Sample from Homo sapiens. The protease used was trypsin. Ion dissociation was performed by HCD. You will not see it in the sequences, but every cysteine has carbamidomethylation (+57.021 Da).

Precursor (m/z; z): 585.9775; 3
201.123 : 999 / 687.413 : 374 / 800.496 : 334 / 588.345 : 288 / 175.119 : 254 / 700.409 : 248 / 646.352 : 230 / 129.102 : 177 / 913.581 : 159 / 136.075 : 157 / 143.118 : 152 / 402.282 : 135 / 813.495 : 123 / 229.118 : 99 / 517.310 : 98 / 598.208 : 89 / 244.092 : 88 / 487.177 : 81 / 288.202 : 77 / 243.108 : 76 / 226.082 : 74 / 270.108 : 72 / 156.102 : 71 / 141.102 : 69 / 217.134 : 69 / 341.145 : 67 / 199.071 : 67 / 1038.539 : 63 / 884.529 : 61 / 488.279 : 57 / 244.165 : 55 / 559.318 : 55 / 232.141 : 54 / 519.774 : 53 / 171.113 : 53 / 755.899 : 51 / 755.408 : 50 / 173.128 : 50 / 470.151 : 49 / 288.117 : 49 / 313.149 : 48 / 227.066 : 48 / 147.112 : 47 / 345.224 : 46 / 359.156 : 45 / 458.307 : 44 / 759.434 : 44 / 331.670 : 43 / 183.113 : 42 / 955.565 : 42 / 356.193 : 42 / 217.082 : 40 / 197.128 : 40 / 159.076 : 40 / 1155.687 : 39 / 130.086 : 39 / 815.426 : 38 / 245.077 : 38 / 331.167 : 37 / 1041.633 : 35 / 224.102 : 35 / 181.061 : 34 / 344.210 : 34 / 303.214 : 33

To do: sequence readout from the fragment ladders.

The neutral mass is 1754.911 Da for the 3+ precursor at m/z 585.9775.

From the C-terminus, the y series, with water plus one proton (19.018) as its origin:
y1 175.119: +156.101 = R
y2 303.214: +128.095 = K
y3 402.282: +99.068 = V
y4 517.310: +115.028 = D
y5 588.345: +71.035 = A
y6 687.413: +99.068 = V
y7 800.496: +113.083 = L/I
y8 913.581: +113.085 = L/I
y9 1041.633: +128.052 = Q
y10 1155.687: +114.054 = N
Difference between MH+ and the last y ion: 600.23 = an unread stretch

From these steps alone: <600.23>NQLLVADVKR. Each L may be isoleucine.

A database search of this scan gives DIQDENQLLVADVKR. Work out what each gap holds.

600.23 Da is DIQDE, whose residues add up to 600.239.
Total: 1754.916 Da calculated, 1754.911 Da from the precursor.

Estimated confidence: very high, 99%
Fragment annotation: 143.118 -> int(VA-CO), 171.113 -> int(VA), 175.119 -> y1, 201.123 -> a2, 217.082 -> int(DE-CO), 227.066 -> int(DE-H2O), 229.118 -> b2, 243.108 -> int(NQ), 244.092 -> int(QD), 245.077 -> int(DE), 303.214 -> y2, 344.210 -> y6^2, 356.193 -> int(NQL), 402.282 -> y3, 487.177 -> int(QDEN), 517.310 -> y4, 588.345 -> y5, 687.413 -> y6, 755.408 -> y13-H2O^2, 755.899 -> y13-NH3^2, 800.496 -> y7, 913.581 -> y8, 1041.633 -> y9, 1155.687 -> y10